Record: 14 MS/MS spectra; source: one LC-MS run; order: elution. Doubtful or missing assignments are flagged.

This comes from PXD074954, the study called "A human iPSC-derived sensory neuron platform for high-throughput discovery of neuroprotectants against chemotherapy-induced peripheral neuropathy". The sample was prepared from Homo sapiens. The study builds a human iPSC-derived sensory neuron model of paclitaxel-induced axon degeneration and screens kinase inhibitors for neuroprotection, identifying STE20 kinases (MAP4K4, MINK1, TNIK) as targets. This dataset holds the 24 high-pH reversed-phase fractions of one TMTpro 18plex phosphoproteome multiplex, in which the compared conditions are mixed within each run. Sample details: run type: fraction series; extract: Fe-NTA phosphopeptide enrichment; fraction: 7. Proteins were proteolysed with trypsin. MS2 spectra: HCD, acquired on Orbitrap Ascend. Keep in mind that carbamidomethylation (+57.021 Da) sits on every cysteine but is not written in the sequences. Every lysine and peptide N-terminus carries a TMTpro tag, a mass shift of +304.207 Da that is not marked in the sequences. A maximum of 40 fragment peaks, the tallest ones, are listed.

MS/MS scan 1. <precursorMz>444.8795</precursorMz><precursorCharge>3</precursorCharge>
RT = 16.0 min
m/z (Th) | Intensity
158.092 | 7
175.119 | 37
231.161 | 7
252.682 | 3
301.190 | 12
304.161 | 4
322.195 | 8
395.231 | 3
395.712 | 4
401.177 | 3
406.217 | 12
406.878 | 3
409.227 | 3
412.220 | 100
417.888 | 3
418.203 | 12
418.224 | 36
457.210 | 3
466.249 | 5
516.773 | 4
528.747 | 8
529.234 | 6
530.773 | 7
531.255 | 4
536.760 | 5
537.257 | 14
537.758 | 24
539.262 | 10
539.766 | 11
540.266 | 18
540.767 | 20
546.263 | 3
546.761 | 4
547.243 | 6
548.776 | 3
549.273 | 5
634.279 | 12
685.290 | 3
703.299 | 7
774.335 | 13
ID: RAS[+79.9663]SENER
How sure: confident, 98%
Theoretical neutral mass: 1331.6155 Da; Order not shown by the fragments: A2-S3
Ions assigned: 158.092 [y1-NH3]; 175.119 [y1]; 231.161 [b1++]; 301.190 [b3-H3PO4++]; 304.161 [y2]; 401.177 [y3-NH3]; 409.227 [b5-H3PO4++]; 412.220 [p-H3PO4+++]; 418.203 [y3]; 466.249 [b6-H3PO4++]; 529.234 [y4-H2O]; 530.773 [b7-H3PO4++]; 547.243 [y4]; 634.279 [y5]; 703.299 [y6-H3PO4]; 774.335 [y7-H3PO4]

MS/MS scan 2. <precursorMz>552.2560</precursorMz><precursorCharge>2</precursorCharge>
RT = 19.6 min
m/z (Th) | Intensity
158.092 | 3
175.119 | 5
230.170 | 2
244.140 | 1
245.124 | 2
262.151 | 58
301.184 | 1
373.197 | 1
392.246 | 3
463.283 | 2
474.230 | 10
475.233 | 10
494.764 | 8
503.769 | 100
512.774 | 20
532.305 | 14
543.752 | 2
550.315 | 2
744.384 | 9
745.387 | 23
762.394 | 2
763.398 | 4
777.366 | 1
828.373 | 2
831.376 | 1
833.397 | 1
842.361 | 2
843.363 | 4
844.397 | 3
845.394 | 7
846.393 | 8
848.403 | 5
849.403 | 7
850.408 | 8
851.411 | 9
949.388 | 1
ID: SAS[+79.9663]PDSR
How sure: confident, 99%
Theoretical neutral mass: 1102.4981 Da; Order not shown by the fragments: P4-D5
Ions assigned: 158.092 [y1-NH3]; 175.119 [y1]; 244.140 [y2-H2O]; 245.124 [y2-NH3]; 262.151 [y2]; 392.246 [b1]; 463.283 [b2]; 474.230 [y4]; 532.305 [b3-H3PO4]; 744.384 [b5-H3PO4]; 842.361 [b5]

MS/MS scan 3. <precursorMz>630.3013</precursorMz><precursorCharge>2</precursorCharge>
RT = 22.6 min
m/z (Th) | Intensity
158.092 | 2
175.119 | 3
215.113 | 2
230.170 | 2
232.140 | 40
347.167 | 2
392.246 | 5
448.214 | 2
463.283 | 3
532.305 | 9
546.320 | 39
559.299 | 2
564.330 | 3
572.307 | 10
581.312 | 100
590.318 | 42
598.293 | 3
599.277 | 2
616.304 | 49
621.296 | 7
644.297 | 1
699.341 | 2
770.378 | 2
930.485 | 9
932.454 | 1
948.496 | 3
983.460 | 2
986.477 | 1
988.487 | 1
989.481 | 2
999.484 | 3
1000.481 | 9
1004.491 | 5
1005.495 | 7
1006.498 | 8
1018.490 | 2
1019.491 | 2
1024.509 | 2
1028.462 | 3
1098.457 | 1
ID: SAT[+79.9663]PATDGR
How sure: confident, 99%
Theoretical neutral mass: 1258.5879 Da; Order not shown by the fragments: P4-A5
Ions assigned: 158.092 [y1-NH3]; 175.119 [y1]; 215.113 [y2-NH3]; 232.140 [y2]; 347.167 [y3]; 392.246 [b1]; 448.214 [y4]; 463.283 [b2]; 546.320 [b3-H3PO4]; 581.312 [p-H3PO4++]; 598.293 [y6-H2O]; 599.277 [y6-NH3]; 616.304 [y6]; 621.296 [p-H2O++]; 644.297 [b3]; 699.341 [y7-H3PO4]; 770.378 [y8-H3PO4]; 930.485 [b7-H3PO4]; 1028.462 [b7]

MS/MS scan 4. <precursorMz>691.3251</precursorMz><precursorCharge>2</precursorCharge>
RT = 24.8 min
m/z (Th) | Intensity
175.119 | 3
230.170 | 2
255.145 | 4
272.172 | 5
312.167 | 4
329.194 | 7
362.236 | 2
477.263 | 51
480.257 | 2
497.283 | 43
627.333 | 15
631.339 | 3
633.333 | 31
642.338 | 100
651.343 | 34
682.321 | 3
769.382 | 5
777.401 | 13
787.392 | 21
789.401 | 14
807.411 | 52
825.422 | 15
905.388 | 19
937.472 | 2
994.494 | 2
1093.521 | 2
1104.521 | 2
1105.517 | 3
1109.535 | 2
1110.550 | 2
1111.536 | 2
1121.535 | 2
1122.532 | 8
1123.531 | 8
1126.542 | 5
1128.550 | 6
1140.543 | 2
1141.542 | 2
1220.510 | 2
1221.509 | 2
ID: GDPGSS[+79.9663]PAGPR
How sure: fairly confident, 90%
Competing matches: GDPGS[+79.9663]SPAGPR - doubtful, 10%
Too few site-determining ions to place the modification firmly.
Theoretical neutral mass: 1380.6359 Da; Order not shown by the fragments: P3-G4, S5-S6, P7-A8
Ions assigned for the first candidate: 175.119 [y1]; 255.145 [y2-NH3]; 272.172 [y2]; 312.167 [y3-NH3]; 329.194 [y3]; 362.236 [b1]; 477.263 [b2]; 480.257 [y5-NH3]; 497.283 [y5]; 631.339 [b4]; 642.338 [p-H3PO4++]; 682.321 [p-H2O++]; 787.392 [b6-H3PO4]; 807.411 [y9-H3PO4]; 905.388 [y9]

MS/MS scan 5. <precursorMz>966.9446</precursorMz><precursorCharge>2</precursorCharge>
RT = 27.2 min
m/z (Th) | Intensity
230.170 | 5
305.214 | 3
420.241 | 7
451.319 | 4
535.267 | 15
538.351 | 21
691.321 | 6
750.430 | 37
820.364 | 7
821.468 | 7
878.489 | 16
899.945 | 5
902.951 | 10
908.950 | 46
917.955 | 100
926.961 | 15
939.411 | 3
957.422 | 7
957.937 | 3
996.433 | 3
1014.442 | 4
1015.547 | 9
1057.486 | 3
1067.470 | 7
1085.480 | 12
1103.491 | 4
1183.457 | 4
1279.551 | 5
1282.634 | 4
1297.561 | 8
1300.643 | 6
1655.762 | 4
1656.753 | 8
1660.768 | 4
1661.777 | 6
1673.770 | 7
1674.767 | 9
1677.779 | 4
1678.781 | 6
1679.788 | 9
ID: DDSS[+79.9663]EHGAPDSK
How sure: tentative, 55%
Competing matches: DDS[+79.9663]SEHGAPDSK - tentative, 45%
Too few site-determining ions to place the modification firmly.
Ions assigned for the first candidate: 305.214 [cleaved tag]; 420.241 [b1]; 451.319 [y1]; 535.267 [b2]; 538.351 [y2]; 691.321 [b4-H3PO4]; 750.430 [y4]; 820.364 [b5-H3PO4]; 821.468 [y5]; 878.489 [y6]; 917.955 [p-H3PO4++]; 957.422 [b6-H3PO4]; 957.937 [p-H2O++]; 1014.442 [b7-H3PO4]; 1015.547 [y7]; 1085.480 [b8-H3PO4]; 1183.457 [b8]; 1297.561 [b10-H3PO4]; 1300.643 [y10-H3PO4]

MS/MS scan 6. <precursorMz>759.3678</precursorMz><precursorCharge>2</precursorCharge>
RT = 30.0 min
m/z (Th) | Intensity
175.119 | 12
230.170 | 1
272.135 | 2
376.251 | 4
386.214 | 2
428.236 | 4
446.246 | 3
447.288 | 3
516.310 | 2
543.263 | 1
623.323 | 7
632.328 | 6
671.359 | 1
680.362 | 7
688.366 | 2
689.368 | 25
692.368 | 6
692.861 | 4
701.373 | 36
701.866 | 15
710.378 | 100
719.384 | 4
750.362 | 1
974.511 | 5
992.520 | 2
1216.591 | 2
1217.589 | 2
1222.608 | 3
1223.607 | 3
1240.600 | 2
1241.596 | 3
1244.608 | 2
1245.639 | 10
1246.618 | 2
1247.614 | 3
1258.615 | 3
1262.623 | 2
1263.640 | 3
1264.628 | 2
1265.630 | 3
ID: AAS[+79.9663]LTEDRDR
How sure: fairly confident, 85%
Competing matches: AASLT[+79.9663]EDRDR - doubtful, 15%
Too few site-determining ions to place the modification firmly.
Theoretical neutral mass: 1516.7207 Da; Order not shown by the fragments: S3-D7, R8-D9
Ions assigned for the first candidate: 175.119 [y1]; 272.135 [y2-H2O]; 376.251 [b1]; 428.236 [y3-H2O]; 446.246 [y3]; 447.288 [b2]; 516.310 [b3-H3PO4]; 543.263 [y4-H2O]; 623.323 [b9-H3PO4++]; 710.378 [p-H3PO4++]; 750.362 [p-H2O++]; 974.511 [b7-H3PO4]; 1245.639 [b9-H3PO4]

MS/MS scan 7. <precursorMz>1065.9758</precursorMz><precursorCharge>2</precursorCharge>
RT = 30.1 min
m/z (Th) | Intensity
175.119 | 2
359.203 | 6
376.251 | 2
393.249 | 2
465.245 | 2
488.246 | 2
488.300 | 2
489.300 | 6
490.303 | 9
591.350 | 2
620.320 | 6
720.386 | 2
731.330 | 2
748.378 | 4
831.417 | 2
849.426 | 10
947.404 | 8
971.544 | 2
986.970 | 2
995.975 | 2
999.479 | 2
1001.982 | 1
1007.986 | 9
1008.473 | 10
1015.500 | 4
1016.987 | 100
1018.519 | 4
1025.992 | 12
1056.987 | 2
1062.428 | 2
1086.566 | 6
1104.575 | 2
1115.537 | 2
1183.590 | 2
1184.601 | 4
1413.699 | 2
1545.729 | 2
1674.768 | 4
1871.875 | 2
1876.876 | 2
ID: CPARLS[+79.9663]DSENEEPSR
How sure: confident, 99%
Theoretical neutral mass: 2129.9374 Da; Order not shown by the fragments: P2-S6, S8-E9, N10-E11, P13-S14
Ions assigned: 175.119 [y1]; 359.203 [y3]; 465.245 [b1]; 488.246 [y4]; 731.330 [y6]; 947.404 [y8]; 971.544 [b6-H3PO4]; 1016.987 [p-H3PO4++]; 1062.428 [y9]; 1086.566 [b7-H3PO4]; 1545.729 [b11-H3PO4]; 1674.768 [b12-H3PO4]

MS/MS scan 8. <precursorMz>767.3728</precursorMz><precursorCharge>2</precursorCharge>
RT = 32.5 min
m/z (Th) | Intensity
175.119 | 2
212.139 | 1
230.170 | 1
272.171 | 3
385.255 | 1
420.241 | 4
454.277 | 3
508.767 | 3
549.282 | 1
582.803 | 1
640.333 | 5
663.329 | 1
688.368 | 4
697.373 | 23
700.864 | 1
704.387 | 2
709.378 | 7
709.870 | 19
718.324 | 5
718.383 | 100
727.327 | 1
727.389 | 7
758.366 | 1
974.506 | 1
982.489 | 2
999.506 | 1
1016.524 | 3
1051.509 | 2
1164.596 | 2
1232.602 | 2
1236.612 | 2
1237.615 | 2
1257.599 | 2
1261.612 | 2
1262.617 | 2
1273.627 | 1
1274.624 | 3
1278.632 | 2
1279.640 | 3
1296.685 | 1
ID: DENYRS[+79.9663]LPR
How sure: confident, 99%
Theoretical neutral mass: 1532.7309 Da; Order not shown by the fragments: Y4-R5
Ions assigned: 175.119 [y1]; 272.171 [y2]; 385.255 [y3]; 420.241 [b1]; 454.277 [y4-H3PO4]; 508.767 [y8-H3PO4++]; 549.282 [b2]; 582.803 [b7-H3PO4++]; 663.329 [b3]; 718.383 [p-H3PO4++]; 758.366 [p-H2O++]; 982.489 [b5]; 1016.524 [y8-H3PO4]; 1051.509 [b6-H3PO4]; 1164.596 [b7-H3PO4]

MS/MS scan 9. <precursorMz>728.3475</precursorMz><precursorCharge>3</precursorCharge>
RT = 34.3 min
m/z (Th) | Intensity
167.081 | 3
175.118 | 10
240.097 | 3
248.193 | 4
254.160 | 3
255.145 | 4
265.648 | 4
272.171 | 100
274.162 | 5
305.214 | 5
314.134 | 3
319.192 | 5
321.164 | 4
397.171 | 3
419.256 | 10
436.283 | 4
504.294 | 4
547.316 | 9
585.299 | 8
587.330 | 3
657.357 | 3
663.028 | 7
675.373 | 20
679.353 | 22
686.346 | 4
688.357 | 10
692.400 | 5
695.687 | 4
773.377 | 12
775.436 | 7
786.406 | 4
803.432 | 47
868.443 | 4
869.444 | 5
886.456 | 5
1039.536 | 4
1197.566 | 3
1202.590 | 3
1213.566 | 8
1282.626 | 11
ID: NQQQPS[+79.9663]TELSTPTDPR
How sure: leaning, 65%
Competing matches: NQQQPST[+79.9663]ELSTPTDPR - doubtful, 35%
Too few site-determining ions to place the modification firmly.
Ions assigned for the first candidate: 175.118 [y1]; 254.160 [y2-H2O]; 255.145 [y2-NH3]; 272.171 [y2]; 305.214 [cleaved tag]; 314.134 [internal PTD]; 419.256 [b1]; 547.316 [b2]; 585.299 [y5]; 657.357 [b3-H2O]; 675.373 [b3]; 686.346 [y6]; 695.687 [p-H3PO4+++]; 773.377 [y7]; 775.436 [a4]; 786.406 [b4-NH3]; 803.432 [b4]; 868.443 [y8-H2O]; 886.456 [y8]; 1282.626 [y12-H3PO4]

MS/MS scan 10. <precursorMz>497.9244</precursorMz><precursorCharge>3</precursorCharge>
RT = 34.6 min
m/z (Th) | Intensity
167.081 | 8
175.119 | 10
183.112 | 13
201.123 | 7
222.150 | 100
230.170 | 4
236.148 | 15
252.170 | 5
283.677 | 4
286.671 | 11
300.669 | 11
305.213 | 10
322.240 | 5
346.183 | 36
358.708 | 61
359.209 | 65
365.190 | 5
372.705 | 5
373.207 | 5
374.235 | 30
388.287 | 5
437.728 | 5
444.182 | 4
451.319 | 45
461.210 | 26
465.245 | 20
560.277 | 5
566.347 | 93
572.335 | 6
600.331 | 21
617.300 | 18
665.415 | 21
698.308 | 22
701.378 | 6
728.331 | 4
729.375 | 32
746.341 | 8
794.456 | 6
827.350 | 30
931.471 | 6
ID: S[+79.9663]PEEVDK
How sure: confident, 99%
Theoretical neutral mass: 1490.7515 Da; Order not shown by the fragments: S1-E3
Ions assigned: 283.677 [y2++]; 305.213 [cleaved tag]; 451.319 [y1]; 566.347 [y2]; 600.331 [b3-H3PO4]; 665.415 [y3]; 698.308 [b3]; 729.375 [b4-H3PO4]; 794.456 [y4]; 827.350 [b4]

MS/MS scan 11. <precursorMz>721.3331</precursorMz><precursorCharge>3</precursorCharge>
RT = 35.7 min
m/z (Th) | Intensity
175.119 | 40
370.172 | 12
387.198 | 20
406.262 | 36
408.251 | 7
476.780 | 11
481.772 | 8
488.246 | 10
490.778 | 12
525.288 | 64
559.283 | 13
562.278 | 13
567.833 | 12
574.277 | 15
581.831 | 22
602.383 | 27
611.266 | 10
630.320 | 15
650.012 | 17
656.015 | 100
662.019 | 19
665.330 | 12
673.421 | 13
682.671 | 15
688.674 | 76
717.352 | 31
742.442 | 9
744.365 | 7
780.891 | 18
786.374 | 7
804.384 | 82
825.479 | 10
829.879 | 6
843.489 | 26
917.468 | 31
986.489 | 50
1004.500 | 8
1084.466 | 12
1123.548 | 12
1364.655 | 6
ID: TPVAS[+79.9663]THS[+79.9663]ISSAATPDR
How sure: fairly confident, 90%
Competing matches: TPVAST[+79.9663]HS[+79.9663]ISSAATPDR - doubtful, 10%
Too few site-determining ions to place the modification firmly.
Theoretical neutral mass: 2160.9778 Da; Order not shown by the fragments: P2-V3, S5-T6, P15-D16
Ions assigned for the first candidate: 175.119 [y1]; 370.172 [y3-NH3]; 387.198 [y3]; 406.262 [b1]; 488.246 [y4]; 490.778 [b7-H3PO4++]; 559.283 [y5]; 562.278 [y11-H3PO4++]; 574.277 [b8-H3PO4++]; 602.383 [b3]; 611.266 [y11++]; 630.320 [y6]; 673.421 [b4]; 688.674 [p-H3PO4+++]; 717.352 [y7]; 742.442 [b5-H3PO4]; 786.374 [y8-H2O]; 804.384 [y8]; 829.879 [y16-H3PO4++]; 843.489 [b6-H3PO4]; 917.468 [y9]; 986.489 [y10-H3PO4]; 1084.466 [y10]; 1123.548 [y11-H3PO4]

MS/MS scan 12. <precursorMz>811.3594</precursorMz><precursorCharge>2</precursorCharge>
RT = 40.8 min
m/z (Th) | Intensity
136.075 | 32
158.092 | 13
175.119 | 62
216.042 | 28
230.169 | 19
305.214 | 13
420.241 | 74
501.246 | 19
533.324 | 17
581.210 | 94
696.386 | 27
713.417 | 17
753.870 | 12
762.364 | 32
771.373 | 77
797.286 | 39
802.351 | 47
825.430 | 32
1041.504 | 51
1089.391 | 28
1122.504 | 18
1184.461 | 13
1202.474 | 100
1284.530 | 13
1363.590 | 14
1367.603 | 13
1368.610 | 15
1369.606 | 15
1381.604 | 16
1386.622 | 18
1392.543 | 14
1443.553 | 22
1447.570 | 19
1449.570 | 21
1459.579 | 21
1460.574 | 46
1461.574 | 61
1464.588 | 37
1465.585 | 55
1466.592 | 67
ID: DIYETDY[+79.9663]YR
How sure: fairly confident, 85%
Competing matches: DIYETDYY[+79.9663]R - doubtful, 10%
Too few site-determining ions to place the modification firmly.
Theoretical neutral mass: 1620.7034 Da; Order not shown by the fragments: T5-D6
Ions assigned for the first candidate: 136.075 [imm Y]; 158.092 [y1-NH3]; 175.119 [y1]; 216.042 [imm Y(ph)]; 305.214 [cleaved tag]; 420.241 [b1]; 533.324 [b2]; 581.210 [y3]; 696.386 [b3]; 762.364 [p-H3PO4++]; 797.286 [y5]; 802.351 [p-H2O++]; 825.430 [b4]; 1041.504 [b6]; 1089.391 [y7]; 1184.461 [y8-H2O]; 1202.474 [y8]; 1284.530 [b7]

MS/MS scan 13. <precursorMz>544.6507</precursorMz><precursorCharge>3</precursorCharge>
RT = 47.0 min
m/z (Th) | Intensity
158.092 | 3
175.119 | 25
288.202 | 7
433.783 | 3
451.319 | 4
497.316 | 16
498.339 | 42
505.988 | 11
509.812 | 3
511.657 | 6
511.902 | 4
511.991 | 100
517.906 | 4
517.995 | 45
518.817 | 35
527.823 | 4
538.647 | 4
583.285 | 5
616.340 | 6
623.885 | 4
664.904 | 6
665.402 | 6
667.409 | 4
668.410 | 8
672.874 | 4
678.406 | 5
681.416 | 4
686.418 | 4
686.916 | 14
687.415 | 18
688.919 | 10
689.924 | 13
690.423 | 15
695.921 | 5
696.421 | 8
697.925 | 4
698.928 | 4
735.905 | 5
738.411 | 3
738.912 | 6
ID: KETS[+79.9663]PLLR
How sure: fairly confident, 95%
Theoretical neutral mass: 1630.9305 Da; Order not shown by the fragments: K1-E2, T3-S4, P5-L6
Ions assigned: 158.092 [y1-NH3]; 175.119 [y1]; 288.202 [y2]; 433.783 [b2++]; 498.339 [y4]; 511.991 [p-H3PO4+++]; 518.817 [b4-H3PO4++]; 538.647 [p-H2O+++]; 623.885 [b6-H3PO4++]; 668.410 [y6-H3PO4]; 672.874 [b6++]

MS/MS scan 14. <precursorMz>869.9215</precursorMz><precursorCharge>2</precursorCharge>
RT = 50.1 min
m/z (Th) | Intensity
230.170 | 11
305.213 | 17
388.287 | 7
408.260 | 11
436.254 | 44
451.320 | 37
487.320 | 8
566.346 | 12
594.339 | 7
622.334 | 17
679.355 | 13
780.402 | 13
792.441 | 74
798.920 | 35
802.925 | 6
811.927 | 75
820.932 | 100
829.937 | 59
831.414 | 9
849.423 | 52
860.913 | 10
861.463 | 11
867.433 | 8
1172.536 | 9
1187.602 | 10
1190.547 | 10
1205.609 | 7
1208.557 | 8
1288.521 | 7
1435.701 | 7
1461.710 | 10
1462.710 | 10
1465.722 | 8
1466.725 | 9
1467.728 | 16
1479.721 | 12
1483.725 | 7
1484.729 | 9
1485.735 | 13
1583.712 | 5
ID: MWGTS[+79.9663]PEDK
How sure: confident, 99%
Theoretical neutral mass: 1737.8294 Da; Order not shown by the fragments: P6-E7
Ions assigned: 305.213 [cleaved tag]; 408.260 [a1]; 436.254 [b1]; 451.320 [y1]; 566.346 [y2]; 594.339 [a2]; 622.334 [b2]; 679.355 [b3]; 780.402 [b4]; 792.441 [y4]; 820.932 [p-H3PO4++]; 849.423 [b5-H3PO4]; 860.913 [p-H2O++]; 861.463 [y5-H3PO4]; 1190.547 [b8-H3PO4]; 1205.609 [y8-H3PO4]; 1288.521 [b8]